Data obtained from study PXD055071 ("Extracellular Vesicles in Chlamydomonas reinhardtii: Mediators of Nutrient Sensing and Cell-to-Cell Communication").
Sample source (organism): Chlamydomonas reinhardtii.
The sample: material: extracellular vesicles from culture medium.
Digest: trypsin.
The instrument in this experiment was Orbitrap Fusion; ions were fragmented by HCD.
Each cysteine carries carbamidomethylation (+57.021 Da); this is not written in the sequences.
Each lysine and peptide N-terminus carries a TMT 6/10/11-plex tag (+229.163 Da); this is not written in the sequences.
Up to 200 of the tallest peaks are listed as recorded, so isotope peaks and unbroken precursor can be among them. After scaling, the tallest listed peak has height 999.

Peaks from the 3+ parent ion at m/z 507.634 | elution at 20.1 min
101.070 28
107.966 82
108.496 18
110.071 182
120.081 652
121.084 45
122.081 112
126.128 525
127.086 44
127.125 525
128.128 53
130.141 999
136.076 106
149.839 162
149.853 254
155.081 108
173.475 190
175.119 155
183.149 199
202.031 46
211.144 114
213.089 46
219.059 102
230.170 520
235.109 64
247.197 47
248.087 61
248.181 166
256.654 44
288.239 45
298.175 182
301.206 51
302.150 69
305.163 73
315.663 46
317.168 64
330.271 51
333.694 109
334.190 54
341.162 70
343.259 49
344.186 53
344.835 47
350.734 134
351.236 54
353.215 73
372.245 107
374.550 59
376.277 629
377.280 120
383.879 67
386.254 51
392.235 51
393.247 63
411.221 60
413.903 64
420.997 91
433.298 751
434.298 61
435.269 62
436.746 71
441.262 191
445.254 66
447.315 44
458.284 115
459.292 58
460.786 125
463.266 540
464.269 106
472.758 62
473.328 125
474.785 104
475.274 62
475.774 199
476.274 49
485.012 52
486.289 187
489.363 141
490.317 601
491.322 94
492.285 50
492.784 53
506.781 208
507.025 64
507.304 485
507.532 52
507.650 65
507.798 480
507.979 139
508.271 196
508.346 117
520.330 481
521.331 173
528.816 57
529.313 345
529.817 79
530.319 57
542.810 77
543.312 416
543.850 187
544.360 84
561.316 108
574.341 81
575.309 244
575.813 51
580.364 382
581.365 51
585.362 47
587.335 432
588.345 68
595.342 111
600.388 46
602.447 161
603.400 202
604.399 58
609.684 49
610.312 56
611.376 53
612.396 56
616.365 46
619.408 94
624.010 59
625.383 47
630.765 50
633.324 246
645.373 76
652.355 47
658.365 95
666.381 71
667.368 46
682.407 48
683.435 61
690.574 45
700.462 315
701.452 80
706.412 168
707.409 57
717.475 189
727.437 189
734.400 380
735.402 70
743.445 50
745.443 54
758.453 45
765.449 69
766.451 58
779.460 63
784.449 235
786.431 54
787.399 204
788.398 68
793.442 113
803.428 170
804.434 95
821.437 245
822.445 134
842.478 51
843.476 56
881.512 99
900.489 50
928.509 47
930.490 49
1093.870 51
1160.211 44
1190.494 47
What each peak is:
| m/z | ion |
|---|---|
| 376.28 | y1+ |
| 490.32 | y2+ |
| 603.40 | y3+ |
| 700.46 | y4+ |
| 350.73 | y4++ |
| 301.21 | b1+ |
| 372.25 | b2+ |
| 587.34 | b5+ |
| 734.40 | b6+ |
| 821.44 | b7+ |
| 683.44 | y4-NH3+ |
| 803.43 | b7-H2O+ |
| 900.49 | b8-H2O+ |
| 706.41 | a6+ |
| 793.44 | a7+ |
| 298.18 | internal SPI |
| 120.08 | immonium F |
| 230.17 | cleaved tag |
| 126.13 | reporter ion |
| 127.13 | reporter ion |
| 128.13 | reporter ion |
| 130.14 | reporter ion |
| 121.08 | immonium F isotope |
| 351.24 | y4++ isotope |
| 377.28 | y1+ isotope |
| 491.32 | y2+ isotope |
| 604.40 | y3+ isotope |
| 707.41 | a6+ isotope |
| 735.40 | b6+ isotope |
| 804.43 | b7-H2O+ isotope |
| 822.45 | b7+ isotope |
Peptide call: AATGGFSPINK
Estimated confidence: high
PTMs: only the fixed ones | Chemical formula: C63[13C]8H115N15[15N]2O19 | Monoisotopic mass: 1519.8764 Da | Intensity explained: 34% | Cleavages seen: 8 of 10 | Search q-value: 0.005 | Species: Chlamydomonas reinhardtii